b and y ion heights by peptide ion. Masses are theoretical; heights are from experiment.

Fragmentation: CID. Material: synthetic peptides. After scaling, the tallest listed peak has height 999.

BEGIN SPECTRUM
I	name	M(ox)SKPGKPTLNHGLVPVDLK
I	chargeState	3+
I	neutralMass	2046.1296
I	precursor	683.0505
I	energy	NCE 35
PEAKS
843.44|999 <b8>,
738.90|397 <b14++>,
260.20|282 <y2>,
840.52|269 <y8>,
571.34|262 <y5>,
951.02|249 <b18++>,
604.32|222 <b11++>,
653.38|185 <y12++>,
701.91|130 <y13++>,
670.41|125 <y6>,
632.83|119 <b12++>,
645.34|94 <b6>,
489.29|80 <y9++>,
783.50|78 <y7>,
546.31|74 <y10++>,
363.17|57 <b3>,
977.58|52 <y9>,
235.07|48 <b2>,
375.22|45 <y3>,
689.37|45 <b13++>,
1070.57|45 <b10>,
907.04|43 <y17++>,
956.52|29 <b9>,
517.24|28 <b5>,
1091.62|28 <y10>,
460.22|26 <b4>,
787.43|25 <b15++>,
602.86|24 <y11++>,
765.95|22 <y14++>,
478.77|19 <b9++>,
742.39|18 <b7>,
1476.80|14 <b14>,
474.29|12 <y4>,
323.17|12 <b6++>,
259.13|12 <b5++>,
422.22|10 <b8++>,
950.55|10 <y18++>,
392.25|6 <y7++>,
286.18|4 <y5++>
END SPECTRUM

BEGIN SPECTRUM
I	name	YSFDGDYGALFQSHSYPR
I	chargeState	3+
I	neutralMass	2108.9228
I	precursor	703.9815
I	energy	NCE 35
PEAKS
930.42|999 <y16++>,
685.25|687 <b6>,
856.89|532 <y15++>,
799.37|342 <y14++>,
919.89|208 <b16++>,
659.33|150 <y5>,
973.94|125 <y17++>,
631.82|121 <y11++>,
713.35|105 <y12++>,
513.20|94 <b4>,
603.31|84 <y10++>,
251.10|79 <b2>,
511.25|76 <y8++>,
848.31|73 <b7>,
272.17|66 <y2>,
874.42|55 <y7>,
435.24|55 <y3>,
570.22|51 <b5>,
522.27|42 <y4>,
770.86|41 <y13++>,
968.41|39 <b17++>,
373.68|34 <y6++>,
746.36|32 <y6>,
976.37|26 <b9>,
1021.48|26 <y8>,
330.17|25 <y5++>,
838.35|25 <b15++>,
398.17|24 <b3>,
1134.57|15 <y9>,
437.71|11 <y7++>,
1089.45|11 <b10>,
1205.61|9 <y10>,
1262.63|4 <y11>,
218.12|3 <y3++>,
1425.69|2 <y12>,
1236.52|2 <b11>,
1451.61|2 <b13>,
1675.70|2 <b15>,
1364.58|2 <b12>
END SPECTRUM

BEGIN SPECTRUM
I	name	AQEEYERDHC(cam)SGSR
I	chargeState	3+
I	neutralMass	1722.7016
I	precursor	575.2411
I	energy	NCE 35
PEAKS
762.81|999 <y12++>,
698.29|228 <y11++>,
633.77|148 <y10++>,
566.24|96 <y5>,
487.71|69 <y8++>,
552.24|60 <y9++>,
200.10|51 <b2>,
703.28|46 <b11++>,
703.29|46 <y6>,
352.15|44 <y6++>,
659.76|40 <b10++>,
406.20|39 <y4>,
818.32|30 <y7>,
1021.42|20 <b8>,
329.15|19 <b3>,
826.84|11 <y13++>,
458.19|9 <b4>,
283.62|6 <y5++>,
319.17|5 <y3>,
750.29|4 <b6>,
409.66|4 <y7++>,
731.79|4 <b12++>,
775.30|4 <b13++>,
579.74|3 <b9++>,
621.25|3 <b5>,
453.70|3 <b7++>,
1158.48|2 <b9>,
906.40|2 <b7>,
511.21|2 <b8++>,
175.12|2 <y1>,
262.15|1 <y2>,
1266.53|1 <y10>
END SPECTRUM

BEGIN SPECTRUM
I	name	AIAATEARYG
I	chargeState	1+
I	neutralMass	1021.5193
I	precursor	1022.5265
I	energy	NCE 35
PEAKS
784.43|999 <b8>,
466.24|745 <y4>,
947.49|316 <b9>,
767.37|261 <y7>,
838.41|108 <y8>,
696.33|86 <y6>,
628.33|76 <b7>,
557.29|74 <b6>,
595.28|62 <y5>,
395.20|44 <y3>,
428.25|29 <b5>,
951.49|29 <y9>,
327.20|15 <b4>
END SPECTRUM

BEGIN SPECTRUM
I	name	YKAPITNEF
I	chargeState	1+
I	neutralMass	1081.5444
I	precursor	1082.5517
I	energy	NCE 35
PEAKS
720.36|999 <y6>,
791.39|514 <y7>,
917.47|317 <b8>,
510.22|111 <y4>,
573.34|110 <b5>,
674.39|101 <b6>,
788.43|91 <b7>,
409.17|37 <y3>,
919.49|25 <y8>,
363.20|18 <b3>,
623.30|14 <y5>,
460.26|6 <b4>
END SPECTRUM

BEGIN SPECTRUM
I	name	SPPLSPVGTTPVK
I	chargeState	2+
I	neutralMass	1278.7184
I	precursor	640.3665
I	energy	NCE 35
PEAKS
1095.64|999 <y11>,
798.47|790 <y8>,
548.32|743 <y11++>,
885.50|508 <y9>,
596.85|373 <y12++>,
482.26|290 <b5>,
395.23|160 <b4>,
998.59|132 <y10>,
602.35|79 <y6>,
282.14|70 <b3>,
343.23|65 <y3>,
937.50|56 <b10>,
444.28|50 <y4>,
678.38|41 <b7>,
1133.62|39 <b12>,
185.09|34 <b2>,
836.45|29 <b9>,
545.33|17 <y5>,
701.42|16 <y7>,
443.26|15 <y9++>,
735.40|9 <b8>,
351.21|6 <y7++>,
579.31|6 <b6>,
246.18|3 <y2>,
1034.55|2 <b11>,
1192.69|1 <y12>
END SPECTRUM

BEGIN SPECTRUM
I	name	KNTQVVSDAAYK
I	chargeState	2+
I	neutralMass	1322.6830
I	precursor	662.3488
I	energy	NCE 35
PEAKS
654.31|999 <y6>,
1195.60|811 <y11>,
452.25|798 <y4>,
872.45|738 <b8>,
1014.52|730 <b10>,
753.38|707 <y7>,
1081.55|543 <y10>,
852.45|485 <y8>,
1177.58|450 <b11>,
310.18|356 <y2>,
980.50|230 <y9>,
571.32|204 <b5>,
589.30|184 <b11++>,
598.30|168 <y11++>,
567.28|141 <y5>,
381.21|118 <y3>,
943.48|114 <b9>,
670.39|103 <b6>,
243.15|102 <b2>,
472.25|64 <b9++>,
472.25|64 <b4>,
757.42|54 <b7>,
344.19|46 <b3>,
507.76|40 <b10++>,
426.73|32 <y8++>,
541.28|32 <y10++>,
377.19|21 <y7++>,
436.73|16 <b8++>,
379.21|11 <b7++>,
335.70|4 <b6++>
END SPECTRUM

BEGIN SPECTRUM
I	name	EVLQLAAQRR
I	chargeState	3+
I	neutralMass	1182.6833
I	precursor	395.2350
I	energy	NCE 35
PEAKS
357.72|999 <y6++>,
421.75|534 <y7++>,
301.18|365 <y5++>,
478.29|302 <y8++>,
265.66|231 <y4++>,
470.26|25 <b4>,
230.14|23 <y3++>,
229.12|10 <b2>,
527.83|5 <y9++>,
342.20|4 <b3>,
175.12|4 <y1>,
166.11|4 <y2++>,
505.29|1 <b9++>,
331.22|1 <y2>,
583.34|1 <b5>,
459.28|1 <y3>,
654.38|1 <b6>,
601.35|1 <y5>,
853.48|1 <b8>,
714.44|1 <y6>
END SPECTRUM